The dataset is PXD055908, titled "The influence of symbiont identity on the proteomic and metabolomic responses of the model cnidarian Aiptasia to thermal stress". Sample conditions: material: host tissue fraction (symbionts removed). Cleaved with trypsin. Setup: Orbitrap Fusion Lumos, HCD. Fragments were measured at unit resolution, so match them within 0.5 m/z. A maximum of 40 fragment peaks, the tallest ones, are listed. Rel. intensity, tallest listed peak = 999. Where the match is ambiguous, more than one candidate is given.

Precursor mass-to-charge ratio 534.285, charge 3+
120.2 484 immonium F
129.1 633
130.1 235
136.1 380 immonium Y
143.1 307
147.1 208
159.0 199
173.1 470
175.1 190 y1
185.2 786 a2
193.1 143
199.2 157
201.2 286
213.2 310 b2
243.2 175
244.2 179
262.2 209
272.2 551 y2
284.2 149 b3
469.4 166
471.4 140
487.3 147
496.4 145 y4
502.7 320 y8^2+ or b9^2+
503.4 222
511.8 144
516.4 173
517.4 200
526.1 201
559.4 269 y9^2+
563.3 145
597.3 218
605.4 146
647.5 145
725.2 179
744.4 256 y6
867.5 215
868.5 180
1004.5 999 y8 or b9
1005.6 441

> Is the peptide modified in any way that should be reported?
No reportable modification.

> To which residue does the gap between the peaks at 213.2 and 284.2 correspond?
The distance between the peaks is 71.0, which fits the residue mass of alanine (A), 71.0.

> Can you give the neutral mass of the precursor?
With 1.00728 as the proton mass, (m/z − 1.00728) × 3 = 1599.833 Da.

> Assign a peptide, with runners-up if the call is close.
VIAAELPYFTSHPR (99%)